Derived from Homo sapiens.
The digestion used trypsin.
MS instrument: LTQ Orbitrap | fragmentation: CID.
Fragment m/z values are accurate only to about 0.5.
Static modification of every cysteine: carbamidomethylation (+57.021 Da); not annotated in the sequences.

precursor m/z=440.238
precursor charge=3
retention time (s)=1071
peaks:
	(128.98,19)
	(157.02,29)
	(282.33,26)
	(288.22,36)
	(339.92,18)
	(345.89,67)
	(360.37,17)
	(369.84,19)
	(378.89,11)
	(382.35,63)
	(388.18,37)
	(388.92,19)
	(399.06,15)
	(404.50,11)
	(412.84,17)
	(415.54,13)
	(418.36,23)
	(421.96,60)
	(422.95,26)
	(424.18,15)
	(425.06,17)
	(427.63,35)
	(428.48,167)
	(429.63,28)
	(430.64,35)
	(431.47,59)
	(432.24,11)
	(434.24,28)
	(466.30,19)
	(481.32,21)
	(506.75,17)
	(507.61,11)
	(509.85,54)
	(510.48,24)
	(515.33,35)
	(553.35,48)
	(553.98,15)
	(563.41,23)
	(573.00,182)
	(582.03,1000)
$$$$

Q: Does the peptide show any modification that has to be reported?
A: No reportable modification.

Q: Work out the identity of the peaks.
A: 563.41 [y5], 573.00 [b13^2 or y13-H2O^2], 582.03 [y13^2]

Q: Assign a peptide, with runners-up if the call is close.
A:
* RGVGSGGQGPPPPR (prob. 0.90)

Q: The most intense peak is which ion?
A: m/z 582.03, ion y13^2, the last 13 residues (GVGSGGQGPPPPR), charge 2+.

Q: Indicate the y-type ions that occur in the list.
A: y5 and y13.

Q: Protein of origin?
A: Protein PRRC2A (PRRC2A, P48634), residues 904 to 917.

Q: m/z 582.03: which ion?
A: The peak at m/z 582.03 comes from y13^2, that is, the last 13 residues (GVGSGGQGPPPPR), charge 2+.